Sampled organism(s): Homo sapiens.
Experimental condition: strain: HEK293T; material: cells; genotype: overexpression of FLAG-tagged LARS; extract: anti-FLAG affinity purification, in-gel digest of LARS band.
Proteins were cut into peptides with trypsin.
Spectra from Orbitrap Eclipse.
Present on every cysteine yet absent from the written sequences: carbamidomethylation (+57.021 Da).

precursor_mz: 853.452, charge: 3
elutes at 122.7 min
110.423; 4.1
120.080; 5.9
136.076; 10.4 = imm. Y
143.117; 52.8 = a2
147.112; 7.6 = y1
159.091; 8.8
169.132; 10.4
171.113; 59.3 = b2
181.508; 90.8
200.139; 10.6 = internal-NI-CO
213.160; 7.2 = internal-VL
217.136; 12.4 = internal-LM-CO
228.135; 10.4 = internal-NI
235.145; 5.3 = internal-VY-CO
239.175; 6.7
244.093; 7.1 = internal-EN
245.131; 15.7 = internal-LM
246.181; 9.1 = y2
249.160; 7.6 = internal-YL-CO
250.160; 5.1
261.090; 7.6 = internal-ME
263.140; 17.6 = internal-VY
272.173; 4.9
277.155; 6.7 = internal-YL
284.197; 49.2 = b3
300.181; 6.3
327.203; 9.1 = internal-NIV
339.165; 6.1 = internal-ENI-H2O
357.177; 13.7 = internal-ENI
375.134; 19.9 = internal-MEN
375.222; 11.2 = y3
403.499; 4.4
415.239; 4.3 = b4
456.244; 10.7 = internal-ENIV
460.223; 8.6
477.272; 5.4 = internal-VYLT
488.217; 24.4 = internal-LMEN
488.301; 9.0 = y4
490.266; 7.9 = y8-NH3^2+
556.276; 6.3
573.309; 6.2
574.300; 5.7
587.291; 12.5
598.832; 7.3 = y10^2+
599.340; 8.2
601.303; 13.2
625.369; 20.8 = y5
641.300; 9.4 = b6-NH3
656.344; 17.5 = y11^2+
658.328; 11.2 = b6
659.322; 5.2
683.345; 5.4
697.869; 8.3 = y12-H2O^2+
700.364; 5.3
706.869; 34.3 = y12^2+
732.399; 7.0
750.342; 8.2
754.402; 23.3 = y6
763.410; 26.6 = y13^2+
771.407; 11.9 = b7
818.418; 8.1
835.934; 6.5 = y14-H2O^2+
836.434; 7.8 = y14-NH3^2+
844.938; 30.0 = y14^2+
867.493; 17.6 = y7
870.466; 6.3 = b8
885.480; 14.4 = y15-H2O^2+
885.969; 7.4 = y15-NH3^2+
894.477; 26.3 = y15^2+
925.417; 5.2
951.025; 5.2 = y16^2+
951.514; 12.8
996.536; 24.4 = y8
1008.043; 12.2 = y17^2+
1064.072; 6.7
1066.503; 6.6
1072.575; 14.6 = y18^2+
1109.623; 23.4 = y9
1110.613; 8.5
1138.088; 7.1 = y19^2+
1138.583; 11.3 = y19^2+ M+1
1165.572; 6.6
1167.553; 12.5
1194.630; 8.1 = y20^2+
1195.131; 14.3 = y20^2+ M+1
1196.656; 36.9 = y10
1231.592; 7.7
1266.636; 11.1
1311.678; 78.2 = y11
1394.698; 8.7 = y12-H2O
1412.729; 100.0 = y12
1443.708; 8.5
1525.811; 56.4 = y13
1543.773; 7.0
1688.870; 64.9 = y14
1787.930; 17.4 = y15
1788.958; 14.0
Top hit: AVLMENIVYLTN[+0.9840]SLELEHIEVK
Confidence in the match: 99%
PTMs: deamidation on N12
Molecular formula: C115H188N26O37S
Explained intensity: 77%
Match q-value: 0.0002
Species: Homo sapiens
Observed mass: 2557.334 Da
Residues the ladder does not order: A1-V2